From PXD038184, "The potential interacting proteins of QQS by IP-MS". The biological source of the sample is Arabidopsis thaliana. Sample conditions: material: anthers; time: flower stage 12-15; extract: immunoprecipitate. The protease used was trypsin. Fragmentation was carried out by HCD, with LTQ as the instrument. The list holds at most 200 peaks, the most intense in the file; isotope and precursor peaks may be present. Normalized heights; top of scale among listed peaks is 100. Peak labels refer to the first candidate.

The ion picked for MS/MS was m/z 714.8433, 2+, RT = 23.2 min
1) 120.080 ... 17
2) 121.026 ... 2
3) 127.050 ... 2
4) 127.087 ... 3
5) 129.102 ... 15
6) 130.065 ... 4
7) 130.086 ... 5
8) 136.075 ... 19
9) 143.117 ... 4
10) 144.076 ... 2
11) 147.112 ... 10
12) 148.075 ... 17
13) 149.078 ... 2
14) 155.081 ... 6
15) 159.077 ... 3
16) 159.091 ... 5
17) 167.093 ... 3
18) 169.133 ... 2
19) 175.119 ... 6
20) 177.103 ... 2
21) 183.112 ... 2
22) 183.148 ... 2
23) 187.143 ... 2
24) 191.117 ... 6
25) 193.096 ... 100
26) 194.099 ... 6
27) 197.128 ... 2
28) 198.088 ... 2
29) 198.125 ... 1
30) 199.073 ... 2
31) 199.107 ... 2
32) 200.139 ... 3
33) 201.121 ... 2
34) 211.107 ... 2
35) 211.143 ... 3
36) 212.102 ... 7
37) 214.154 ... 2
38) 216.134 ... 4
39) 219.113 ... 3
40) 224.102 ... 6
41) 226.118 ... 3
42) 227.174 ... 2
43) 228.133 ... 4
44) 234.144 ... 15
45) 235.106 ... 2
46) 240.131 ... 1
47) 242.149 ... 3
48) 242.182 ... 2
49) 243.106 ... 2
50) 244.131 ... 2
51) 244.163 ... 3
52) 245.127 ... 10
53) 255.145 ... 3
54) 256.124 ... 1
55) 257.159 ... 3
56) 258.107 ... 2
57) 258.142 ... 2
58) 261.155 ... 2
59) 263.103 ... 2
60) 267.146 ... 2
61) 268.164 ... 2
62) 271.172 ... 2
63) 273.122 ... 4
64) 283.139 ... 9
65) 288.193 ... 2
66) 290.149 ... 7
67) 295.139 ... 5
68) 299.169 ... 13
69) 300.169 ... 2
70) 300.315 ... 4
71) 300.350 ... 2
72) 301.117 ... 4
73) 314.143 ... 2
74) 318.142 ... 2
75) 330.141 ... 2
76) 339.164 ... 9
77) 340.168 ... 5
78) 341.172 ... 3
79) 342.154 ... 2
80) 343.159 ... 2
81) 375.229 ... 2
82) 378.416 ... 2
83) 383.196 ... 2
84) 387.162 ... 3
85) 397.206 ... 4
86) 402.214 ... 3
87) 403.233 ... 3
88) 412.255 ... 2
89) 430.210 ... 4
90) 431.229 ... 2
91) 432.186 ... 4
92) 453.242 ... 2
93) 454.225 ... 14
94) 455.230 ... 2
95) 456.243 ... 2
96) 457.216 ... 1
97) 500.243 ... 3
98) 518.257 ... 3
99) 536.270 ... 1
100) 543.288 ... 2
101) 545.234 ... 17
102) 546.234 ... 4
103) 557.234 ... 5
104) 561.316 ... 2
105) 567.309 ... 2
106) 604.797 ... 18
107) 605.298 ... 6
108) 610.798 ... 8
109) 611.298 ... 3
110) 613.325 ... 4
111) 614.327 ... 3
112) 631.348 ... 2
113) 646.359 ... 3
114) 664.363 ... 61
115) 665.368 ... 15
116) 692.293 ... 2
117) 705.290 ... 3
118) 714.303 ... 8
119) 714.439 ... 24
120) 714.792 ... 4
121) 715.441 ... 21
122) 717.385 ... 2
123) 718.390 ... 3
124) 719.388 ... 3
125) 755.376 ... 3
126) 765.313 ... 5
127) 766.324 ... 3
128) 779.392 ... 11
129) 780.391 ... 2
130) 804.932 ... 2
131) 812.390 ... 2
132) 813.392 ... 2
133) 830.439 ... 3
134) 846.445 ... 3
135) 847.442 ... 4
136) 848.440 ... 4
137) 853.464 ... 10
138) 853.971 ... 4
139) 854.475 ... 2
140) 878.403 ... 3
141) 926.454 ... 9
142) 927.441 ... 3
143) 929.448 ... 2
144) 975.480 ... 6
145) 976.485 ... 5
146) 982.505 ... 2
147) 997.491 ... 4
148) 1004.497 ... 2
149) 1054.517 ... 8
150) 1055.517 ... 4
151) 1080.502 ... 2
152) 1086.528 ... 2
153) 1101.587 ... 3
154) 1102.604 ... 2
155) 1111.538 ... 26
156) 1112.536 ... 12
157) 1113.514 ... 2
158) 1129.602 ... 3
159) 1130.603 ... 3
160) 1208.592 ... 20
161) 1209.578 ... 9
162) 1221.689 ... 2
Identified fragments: imm. F at 120.08, int(PG-CO) at 127.09, y_1-H2O at 129.10, y_1-NH3 at 130.09, imm. Y at 136.08, y_1 at 147.11, int(PG) at 155.08, int(PL-CO) at 183.15, int(AF-CO) at 191.12, a_1 at 193.10, a_1 iso1 at 194.10, int(PL) at 211.14, int(PGG) at 212.10, y_2-H2O at 216.13, int(AF) at 219.11, y_2 at 234.14, int(FD-CO) at 235.11, int(FD) at 263.10, int(PLG) at 268.16, int(PGGA) at 283.14, a_2 at 290.15, b_2 at 318.14, y_3 at 397.21, int(PLGY) at 431.23, b_4 at 432.19, y_4 at 454.23, y_4 iso1 at 455.23, int(PLGYS) at 518.26, int(PGGAFD) at 545.23, int(PGGAFD) iso1 at 546.23, y_5 at 567.31, y_12^2+ at 604.80, y_12^2+ iso1 at 605.30, y_6-H2O at 646.36, y_6 at 664.36, y_6 iso1 at 665.37, b_7 at 765.31, y_7 at 779.39, y_7 iso1 at 780.39, y_8 at 926.45, y_9 at 997.49, y_10 at 1054.52, y_10 iso1 at 1055.52, y_11 at 1111.54, y_11 iso1 at 1112.54, y_12 at 1208.59
Likeliest peptide: (cam)-YPGGAFDPLGYSK, 0.85
Mods: carbamidomethylation on the N-terminus; Calculated monoisotopic mass: 1427.6721 Da; Error: -0.1 ppm; Share of listed intensity explained: 55%; Taxon: Arabidopsis thaliana; Neutral mass: 1427.672 Da